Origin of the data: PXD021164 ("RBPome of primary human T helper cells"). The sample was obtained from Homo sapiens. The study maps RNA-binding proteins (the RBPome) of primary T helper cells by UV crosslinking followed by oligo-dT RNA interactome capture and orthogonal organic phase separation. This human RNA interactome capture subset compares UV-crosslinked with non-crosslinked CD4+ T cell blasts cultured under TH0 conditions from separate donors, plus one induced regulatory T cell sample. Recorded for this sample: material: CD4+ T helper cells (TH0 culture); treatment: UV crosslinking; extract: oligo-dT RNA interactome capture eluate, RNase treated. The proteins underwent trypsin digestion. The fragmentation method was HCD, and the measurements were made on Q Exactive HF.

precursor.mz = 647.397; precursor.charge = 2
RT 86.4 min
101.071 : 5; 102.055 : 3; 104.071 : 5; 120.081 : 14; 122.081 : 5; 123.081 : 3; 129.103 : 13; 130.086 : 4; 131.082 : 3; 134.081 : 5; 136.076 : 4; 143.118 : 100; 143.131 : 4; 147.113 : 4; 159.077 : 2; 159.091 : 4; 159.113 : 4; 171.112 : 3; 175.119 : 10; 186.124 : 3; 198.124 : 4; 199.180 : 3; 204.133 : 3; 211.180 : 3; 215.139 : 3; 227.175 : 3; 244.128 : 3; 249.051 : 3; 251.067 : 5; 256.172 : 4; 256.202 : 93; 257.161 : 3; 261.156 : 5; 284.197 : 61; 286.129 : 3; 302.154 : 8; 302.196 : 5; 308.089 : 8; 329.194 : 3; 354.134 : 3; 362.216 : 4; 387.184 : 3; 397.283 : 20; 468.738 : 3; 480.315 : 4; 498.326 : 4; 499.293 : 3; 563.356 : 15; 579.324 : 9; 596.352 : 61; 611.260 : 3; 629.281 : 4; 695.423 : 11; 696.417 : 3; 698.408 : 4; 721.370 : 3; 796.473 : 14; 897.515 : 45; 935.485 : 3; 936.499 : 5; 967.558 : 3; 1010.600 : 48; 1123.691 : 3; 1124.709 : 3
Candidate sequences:
1. [+57.0215]-ILITTVPPNLR 0.85
Modified residues: carbamidomethylation on the N-terminus | Formula: C59H104N16O16 | Calculated monoisotopic mass: 1292.7816 Da | Explained intensity: 71% | Cleavages seen: 8 of 10 | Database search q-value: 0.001 | Species: Homo sapiens | Observed mass: 1292.779 Da | Order not shown by the fragments: P8-L10
Explained peaks: 143.118 [a1]; 171.112 [b1]; 175.119 [y1]; 199.180 [internal LI-CO]; 215.139 [internal IT]; 227.175 [internal LI]; 256.202 [a2]; 284.197 [b2]; 397.283 [b3]; 480.315 [b4-H2O]; 498.326 [b4]; 499.293 [y4]; 579.324 [y5-NH3]; 596.352 [y5]; 695.423 [y6]; 796.473 [y7]; 897.515 [y8]; 1010.600 [y9]; 1123.691 [y10]